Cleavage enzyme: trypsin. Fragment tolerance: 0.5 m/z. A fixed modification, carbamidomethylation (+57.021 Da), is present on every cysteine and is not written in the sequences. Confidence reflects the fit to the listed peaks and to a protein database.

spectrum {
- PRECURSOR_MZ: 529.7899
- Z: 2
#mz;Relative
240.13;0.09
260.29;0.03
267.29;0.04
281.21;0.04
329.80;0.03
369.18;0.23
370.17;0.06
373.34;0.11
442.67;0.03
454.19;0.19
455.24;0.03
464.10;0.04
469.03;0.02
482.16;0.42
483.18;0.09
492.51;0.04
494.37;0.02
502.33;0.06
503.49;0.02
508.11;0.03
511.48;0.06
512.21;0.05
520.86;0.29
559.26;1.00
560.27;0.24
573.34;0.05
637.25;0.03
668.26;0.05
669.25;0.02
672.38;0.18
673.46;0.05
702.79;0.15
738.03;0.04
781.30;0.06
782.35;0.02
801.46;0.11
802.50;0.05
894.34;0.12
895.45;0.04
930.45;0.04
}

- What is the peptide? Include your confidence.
  EQEIGEIIK
Certainty: high, 99%

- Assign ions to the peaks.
  559.26 -> y5 | 482.16 -> b4-H2O | 520.86 -> precursor-H2O^2 | 560.27 -> y5 iso1 | 369.18 -> b3-H2O | 672.38 -> y6 | 894.34 -> b8-H2O | 801.46 -> y7 | 373.34 -> y3 | 240.13 -> b2-H2O | 781.30 -> b7-H2O | 502.33 -> y4 | 802.50 -> y7 iso1 | 668.26 -> b6-H2O | 673.46 -> y6 iso1 | 260.29 -> y2 | 503.49 -> y4 iso1

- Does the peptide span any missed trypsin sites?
  Missed cleavages: none.